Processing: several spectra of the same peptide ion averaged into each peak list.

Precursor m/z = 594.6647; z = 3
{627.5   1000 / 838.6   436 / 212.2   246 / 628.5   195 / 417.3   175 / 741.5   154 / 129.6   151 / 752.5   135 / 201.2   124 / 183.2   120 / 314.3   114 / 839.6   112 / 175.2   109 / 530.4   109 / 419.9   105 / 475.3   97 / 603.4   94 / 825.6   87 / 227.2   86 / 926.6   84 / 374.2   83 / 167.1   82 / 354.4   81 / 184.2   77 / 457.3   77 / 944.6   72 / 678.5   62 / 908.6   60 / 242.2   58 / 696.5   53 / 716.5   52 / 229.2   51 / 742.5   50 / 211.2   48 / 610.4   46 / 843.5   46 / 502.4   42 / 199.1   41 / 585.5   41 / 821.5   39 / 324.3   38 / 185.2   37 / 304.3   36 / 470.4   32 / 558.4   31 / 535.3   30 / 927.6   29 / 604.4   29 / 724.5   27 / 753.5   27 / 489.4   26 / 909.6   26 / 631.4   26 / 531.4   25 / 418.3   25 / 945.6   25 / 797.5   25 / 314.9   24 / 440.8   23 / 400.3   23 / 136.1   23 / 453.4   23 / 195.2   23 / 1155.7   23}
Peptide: EVLKPEFTPNPILER (firm, 99%)
Modified residues: none
Molecular formula: C82H132N20O24
Explained intensity: 68%
Bonds covered: 10 of 14
Residues whose order the peaks leave open: E1-V2, L3-E6
Ions assigned: 175.2: y1+ | 201.2: a2+ | 211.2: b2-H2O+ | 212.2: b2-NH3+ | 229.2: b2+ | 304.3: y2+ | 314.3: a3+ or y5++ | 324.3: b3-H2O+ | 400.3: y3-NH3+ | 417.3: y3+ | 418.3: y3+ M+1 | 419.9: y7++ | 453.4: b4-NH3+ | 530.4: y4+ | 531.4: y4+ M+1 | 610.4: y5-NH3+ | 627.5: y5+ | 628.5: y5+ M+1 | 678.5: b6-H2O+ | 696.5: b6+ | 724.5: y6-NH3+ | 741.5: y6+ | 742.5: y6+ M+1 | 821.5: y7-NH3+ | 825.6: b7-H2O+ | 838.6: y7+ | 839.6: y7+ M+1 | 843.5: b7+ | 926.6: b8-H2O+ | 944.6: b8+ | 945.6: b8+ M+1 | 1155.7: b10+

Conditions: The sample was prepared from Zea mays. Acquired with HCD fragmentation. Expect fragment mass errors of up to 0.5 m/z.